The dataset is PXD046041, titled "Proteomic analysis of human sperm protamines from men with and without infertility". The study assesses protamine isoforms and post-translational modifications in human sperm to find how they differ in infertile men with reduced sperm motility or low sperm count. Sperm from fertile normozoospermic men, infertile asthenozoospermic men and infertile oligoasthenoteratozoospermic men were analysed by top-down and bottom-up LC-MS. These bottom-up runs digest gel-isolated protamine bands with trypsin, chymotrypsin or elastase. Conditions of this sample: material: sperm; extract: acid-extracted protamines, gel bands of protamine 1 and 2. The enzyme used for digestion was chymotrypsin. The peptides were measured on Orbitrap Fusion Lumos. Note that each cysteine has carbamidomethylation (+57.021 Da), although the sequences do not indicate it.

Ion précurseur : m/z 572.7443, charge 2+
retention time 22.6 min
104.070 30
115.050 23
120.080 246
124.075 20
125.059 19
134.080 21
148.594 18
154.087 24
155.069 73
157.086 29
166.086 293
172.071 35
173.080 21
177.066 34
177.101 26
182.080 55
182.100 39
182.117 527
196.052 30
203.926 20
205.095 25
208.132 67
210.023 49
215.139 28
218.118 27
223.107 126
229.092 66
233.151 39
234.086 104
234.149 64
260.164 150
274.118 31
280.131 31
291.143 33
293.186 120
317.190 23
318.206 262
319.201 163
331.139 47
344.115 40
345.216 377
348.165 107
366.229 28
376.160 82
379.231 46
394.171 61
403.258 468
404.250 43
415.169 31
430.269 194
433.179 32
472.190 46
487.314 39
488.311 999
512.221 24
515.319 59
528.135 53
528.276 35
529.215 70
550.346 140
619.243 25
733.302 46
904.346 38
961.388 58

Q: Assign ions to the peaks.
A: 115.050: b2; 120.080: imm(F); 166.086: y1; 172.071: b3; 205.095: y2-H2O; 223.107: y2; 229.092: b4; 280.131: y3; 348.165: a5; 376.160: b5; 394.171: y5; 415.169: b6-H2O; 433.179: b6; 472.190: b7-H2O; 529.215: b8-H2O; 733.302: b10-H2O; 961.388: b14-H2O

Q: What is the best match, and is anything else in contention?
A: GGGGFGGGGFGGGGF [0.98]

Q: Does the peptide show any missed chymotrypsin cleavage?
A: 2: after F5 and F10.

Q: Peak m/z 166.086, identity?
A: For m/z 166.086, the assignment is y1: the last residue (F), charge 1+.

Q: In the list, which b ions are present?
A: b2, b3, b4, b5 and b6.

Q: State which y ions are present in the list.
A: y1, y2, y3 and y5.